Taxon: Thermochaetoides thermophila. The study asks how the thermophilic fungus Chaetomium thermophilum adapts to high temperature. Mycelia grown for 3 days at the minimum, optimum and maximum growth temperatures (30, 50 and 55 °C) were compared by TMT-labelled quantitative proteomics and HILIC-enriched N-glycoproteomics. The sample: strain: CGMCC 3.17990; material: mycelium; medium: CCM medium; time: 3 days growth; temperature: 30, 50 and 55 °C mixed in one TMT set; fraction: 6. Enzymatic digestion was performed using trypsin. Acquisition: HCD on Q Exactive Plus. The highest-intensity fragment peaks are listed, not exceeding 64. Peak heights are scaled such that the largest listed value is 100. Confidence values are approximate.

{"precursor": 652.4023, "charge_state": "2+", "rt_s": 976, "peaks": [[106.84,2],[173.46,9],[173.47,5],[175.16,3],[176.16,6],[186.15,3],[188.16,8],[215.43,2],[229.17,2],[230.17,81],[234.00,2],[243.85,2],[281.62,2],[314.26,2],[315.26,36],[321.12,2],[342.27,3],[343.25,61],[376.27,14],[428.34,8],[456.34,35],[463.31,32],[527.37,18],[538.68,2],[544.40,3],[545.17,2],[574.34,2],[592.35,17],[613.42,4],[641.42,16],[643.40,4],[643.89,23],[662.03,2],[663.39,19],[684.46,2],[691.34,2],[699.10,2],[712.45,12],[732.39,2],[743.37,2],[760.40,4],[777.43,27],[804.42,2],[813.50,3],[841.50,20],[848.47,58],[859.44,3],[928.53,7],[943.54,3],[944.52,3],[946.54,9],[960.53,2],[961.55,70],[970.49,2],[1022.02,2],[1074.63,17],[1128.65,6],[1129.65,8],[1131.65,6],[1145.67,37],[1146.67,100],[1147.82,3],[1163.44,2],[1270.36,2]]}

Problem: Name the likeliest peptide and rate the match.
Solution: [TMT6plex]-IIANAESK[TMT6plex]
Match probability: 99%
Lower-ranked matches: none

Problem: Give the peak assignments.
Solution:
  376.27 y1
  463.31 y2
  592.35 y3
  663.39 y4
  777.43 y5
  848.47 y6
  961.55 y7
  343.25 b1
  456.34 b2
  527.37 b3
  641.42 b4
  712.45 b5
  841.50 b6
  928.53 b7
  574.34 y3-H2O
  760.40 y5-NH3
  943.54 y7-H2O
  944.52 y7-NH3
  315.26 a1
  428.34 a2
  613.42 a4
  684.46 a5
  813.50 a6
  643.40 precursor-H2O++
  643.89 precursor-NH3++
  230.17 intact tag

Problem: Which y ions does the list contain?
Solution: y1, y2, y3, y4, y5, y6 and y7.

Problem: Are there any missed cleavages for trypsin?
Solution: Zero missed sites.

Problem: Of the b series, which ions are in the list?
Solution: b1, b2, b3, b4, b5, b6 and b7.